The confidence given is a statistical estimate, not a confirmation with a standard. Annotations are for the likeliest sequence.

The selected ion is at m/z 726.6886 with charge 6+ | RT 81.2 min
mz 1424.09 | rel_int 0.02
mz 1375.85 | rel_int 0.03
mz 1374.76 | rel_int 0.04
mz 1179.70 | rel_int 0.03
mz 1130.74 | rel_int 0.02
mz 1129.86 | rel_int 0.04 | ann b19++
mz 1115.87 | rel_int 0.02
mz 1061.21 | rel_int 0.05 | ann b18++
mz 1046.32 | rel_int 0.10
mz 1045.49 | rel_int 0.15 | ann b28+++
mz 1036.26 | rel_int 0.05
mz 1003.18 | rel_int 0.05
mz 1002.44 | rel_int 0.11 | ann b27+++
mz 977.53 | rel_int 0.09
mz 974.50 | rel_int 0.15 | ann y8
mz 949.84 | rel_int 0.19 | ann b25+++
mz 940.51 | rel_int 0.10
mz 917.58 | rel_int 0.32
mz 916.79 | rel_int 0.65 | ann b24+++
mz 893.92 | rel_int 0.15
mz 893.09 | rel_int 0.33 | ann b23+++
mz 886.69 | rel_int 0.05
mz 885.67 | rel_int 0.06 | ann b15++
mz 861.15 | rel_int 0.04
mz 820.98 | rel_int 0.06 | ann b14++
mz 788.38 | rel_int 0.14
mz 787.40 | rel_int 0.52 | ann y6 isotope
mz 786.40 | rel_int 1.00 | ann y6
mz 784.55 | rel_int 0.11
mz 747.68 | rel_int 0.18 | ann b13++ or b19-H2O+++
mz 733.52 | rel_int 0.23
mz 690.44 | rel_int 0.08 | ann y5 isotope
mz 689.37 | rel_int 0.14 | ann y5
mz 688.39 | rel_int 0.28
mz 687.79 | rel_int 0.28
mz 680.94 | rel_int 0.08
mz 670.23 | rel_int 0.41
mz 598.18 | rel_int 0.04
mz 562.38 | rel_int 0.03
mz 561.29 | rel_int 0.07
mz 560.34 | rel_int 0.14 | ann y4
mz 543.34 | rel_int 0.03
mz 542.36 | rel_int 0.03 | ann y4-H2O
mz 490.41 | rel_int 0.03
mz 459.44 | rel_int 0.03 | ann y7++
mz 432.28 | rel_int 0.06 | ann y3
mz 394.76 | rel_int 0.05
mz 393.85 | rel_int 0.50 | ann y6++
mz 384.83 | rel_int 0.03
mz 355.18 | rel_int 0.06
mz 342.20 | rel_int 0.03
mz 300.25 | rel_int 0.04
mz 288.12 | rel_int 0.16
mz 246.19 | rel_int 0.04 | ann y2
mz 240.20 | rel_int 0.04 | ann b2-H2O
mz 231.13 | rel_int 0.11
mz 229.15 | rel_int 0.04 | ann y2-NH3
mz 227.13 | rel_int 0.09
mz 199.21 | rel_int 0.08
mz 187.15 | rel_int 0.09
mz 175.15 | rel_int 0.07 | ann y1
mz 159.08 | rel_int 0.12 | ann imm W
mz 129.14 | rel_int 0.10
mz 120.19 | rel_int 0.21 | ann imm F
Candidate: KEKERPEISPPSDFEHTIHVGFDAVTGEFTGMPEQWAR
How sure: 0.99
Alternatives: none
Formula: C194H288N52O61S | Precursor error: +2.9 ppm | Intensity explained: 57% | Bond coverage: 17 of 37 | Protein: Serine/threonine-protein kinase PAK 2 (PAK2, Q13177) | Organism: Homo sapiens | Observed mass: 4354.088 Da | Stretches of unproven order: K1-F14, H16-I18, V20-D23, T26-G27, F29-T30

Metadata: Source organism: Homo sapiens. Sample details: strain: HEK; material: cell lysate; extract: GFP-Trap immunoprecipitation, on-bead trypsin/LysC digest; time: 2 days after transfection. Proteins were digested with trypsin. Note that the data were acquired on Orbitrap Fusion with HCD fragmentation. Expect fragment mass errors of up to 0.5 m/z.